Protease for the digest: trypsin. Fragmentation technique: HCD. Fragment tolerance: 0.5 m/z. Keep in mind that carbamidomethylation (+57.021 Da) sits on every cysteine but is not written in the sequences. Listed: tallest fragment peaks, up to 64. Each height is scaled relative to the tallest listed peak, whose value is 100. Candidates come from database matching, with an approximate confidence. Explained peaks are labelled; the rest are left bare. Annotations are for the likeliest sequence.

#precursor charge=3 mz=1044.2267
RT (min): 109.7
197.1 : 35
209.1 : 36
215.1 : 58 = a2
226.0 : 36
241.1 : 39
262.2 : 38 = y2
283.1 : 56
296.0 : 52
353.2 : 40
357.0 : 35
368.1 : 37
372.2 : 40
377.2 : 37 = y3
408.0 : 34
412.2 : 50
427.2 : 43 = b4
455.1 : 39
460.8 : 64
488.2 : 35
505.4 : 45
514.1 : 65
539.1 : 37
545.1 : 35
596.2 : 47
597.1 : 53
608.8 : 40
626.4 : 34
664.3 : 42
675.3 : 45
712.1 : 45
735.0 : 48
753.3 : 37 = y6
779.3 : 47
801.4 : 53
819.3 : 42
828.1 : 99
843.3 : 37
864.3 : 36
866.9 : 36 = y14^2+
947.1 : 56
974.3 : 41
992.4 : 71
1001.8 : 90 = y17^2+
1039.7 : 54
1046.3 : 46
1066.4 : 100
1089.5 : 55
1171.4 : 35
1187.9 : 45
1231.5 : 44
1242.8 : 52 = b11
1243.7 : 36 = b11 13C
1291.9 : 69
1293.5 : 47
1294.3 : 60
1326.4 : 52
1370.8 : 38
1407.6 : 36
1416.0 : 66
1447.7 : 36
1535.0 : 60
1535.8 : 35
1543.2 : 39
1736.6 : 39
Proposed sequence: ELPSEISIFLLGVAYFKGQWVTKFDSR, probability 0.90
Molecular formula: C149H224N34O40 | Calculated monoisotopic mass: 3129.6539 Da | Precursor mass error: +1.4 ppm | Explained intensity: 14% | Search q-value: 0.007 | Measured neutral mass: 3129.658 Da